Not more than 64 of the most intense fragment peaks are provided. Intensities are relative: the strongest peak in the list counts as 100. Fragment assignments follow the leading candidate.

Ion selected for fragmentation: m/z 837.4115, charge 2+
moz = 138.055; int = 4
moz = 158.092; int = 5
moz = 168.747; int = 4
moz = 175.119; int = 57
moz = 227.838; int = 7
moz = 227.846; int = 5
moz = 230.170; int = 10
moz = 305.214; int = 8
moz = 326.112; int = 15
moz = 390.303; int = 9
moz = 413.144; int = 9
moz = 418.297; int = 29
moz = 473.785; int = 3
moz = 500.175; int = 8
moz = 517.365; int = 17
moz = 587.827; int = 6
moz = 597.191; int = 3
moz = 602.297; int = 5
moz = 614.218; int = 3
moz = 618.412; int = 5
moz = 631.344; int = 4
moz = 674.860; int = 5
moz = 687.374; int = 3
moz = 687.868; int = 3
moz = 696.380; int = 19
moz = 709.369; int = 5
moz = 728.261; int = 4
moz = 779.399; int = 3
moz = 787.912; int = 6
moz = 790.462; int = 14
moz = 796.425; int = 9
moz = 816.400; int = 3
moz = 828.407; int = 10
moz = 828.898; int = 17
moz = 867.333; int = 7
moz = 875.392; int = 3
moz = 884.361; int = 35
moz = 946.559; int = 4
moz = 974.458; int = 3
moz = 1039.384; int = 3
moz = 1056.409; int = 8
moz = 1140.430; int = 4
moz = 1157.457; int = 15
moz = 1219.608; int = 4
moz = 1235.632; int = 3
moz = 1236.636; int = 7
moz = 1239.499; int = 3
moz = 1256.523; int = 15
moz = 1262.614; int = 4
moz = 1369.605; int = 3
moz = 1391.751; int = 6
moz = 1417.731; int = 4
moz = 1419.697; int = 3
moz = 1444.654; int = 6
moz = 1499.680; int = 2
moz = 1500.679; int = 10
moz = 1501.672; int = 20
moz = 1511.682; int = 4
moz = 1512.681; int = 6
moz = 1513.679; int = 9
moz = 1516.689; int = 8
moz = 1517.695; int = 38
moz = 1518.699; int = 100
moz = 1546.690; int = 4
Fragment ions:
- y1, 175.119
- y7, 884.361
- b1, 418.297
- b2, 517.365
- precursor-17^2+, 828.898
- y2, 326.112
- y11, 1256.523
- y10, 1157.457
- b5, 790.462
- precursor-18^2+, 828.407
- y3, 413.144
- a1, 390.303
- y4, 500.175
- cleaved tag, 305.214
- y9, 1056.409
- y7-17, 867.333
- b8^2+, 587.827
- b3, 618.412
- b10^2+, 674.860
- y1-17, 158.092
- b9^2+, 631.344
- y6, 728.261
- y10-17, 1140.430
- b6, 946.559
- y5, 614.218
- b6^2+, 473.785
- y11-17, 1239.499
- y9-17, 1039.384
- y5-17, 597.191
Call: (+304.21)-LVTGDRNNSSC(+47.98)R (prob. 90%)
Mods: a TMTpro tag on the N-terminus and trioxidation on C11
Molecular formula: C58[13C]7H113N21[15N]2O26S
Error: -2.3 ppm
Bond coverage: 10 of 11
Species: Homo sapiens

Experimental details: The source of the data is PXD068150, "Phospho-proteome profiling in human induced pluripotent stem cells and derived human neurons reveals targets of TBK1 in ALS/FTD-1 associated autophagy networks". This one is from Homo sapiens. Conditions of this sample: method: TMTpro 18-plex, Orbitrap HCD MS2. Proteins were proteolysed with trypsin. Fragmentation used: HCD.